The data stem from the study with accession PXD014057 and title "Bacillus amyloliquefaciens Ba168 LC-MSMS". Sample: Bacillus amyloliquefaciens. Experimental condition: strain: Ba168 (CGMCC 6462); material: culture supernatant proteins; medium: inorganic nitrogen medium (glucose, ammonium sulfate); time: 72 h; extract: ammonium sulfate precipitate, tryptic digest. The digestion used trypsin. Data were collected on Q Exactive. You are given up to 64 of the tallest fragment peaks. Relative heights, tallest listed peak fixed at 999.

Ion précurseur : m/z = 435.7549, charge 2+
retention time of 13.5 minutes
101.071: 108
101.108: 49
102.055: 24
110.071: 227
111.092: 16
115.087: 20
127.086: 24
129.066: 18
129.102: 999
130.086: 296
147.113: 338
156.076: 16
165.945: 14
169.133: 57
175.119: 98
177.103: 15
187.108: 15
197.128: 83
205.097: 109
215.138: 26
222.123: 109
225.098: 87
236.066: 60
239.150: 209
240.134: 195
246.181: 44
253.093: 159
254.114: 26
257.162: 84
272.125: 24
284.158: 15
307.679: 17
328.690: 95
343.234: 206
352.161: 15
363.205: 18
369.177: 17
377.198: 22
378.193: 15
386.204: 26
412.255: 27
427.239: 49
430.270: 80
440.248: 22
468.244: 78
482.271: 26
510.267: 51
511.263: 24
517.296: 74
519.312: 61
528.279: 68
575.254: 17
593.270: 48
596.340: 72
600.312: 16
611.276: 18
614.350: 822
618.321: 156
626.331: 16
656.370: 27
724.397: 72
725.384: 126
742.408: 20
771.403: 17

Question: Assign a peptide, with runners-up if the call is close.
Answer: KQPSSPVK
Probability: 0.99

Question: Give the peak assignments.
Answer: imm(Q) = 101.071 | a1 = 101.108 | y1-H2O = 129.102 | y1-NH3 = 130.086 | y1 = 147.113 | internal PV-CO = 169.133 | internal PV = 197.128 | b2-H2O = 239.150 | b2-NH3 = 240.134 | y2 = 246.181 | internal PSS-H2O = 254.114 | b2 = 257.162 | internal PSS = 272.125 | internal SPV = 284.158 | y6++ = 307.679 | y3 = 343.234 | internal PSSP = 369.177 | y4-H2O = 412.255 | p-NH3++ = 427.239 | y4 = 430.270 | internal PSSPV = 468.244 | b5-H2O = 510.267 | y5 = 517.296 | b5 = 528.279 | y6-H2O = 596.340 | y6 = 614.350 | b7 = 724.397 | y7-NH3 = 725.384 | y7 = 742.408

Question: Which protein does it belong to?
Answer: Stage II sporulation protein B (BKP66_12110, A0AAP7TAL8), residues 103 to 110 (not unique: other genes encoding it, 1).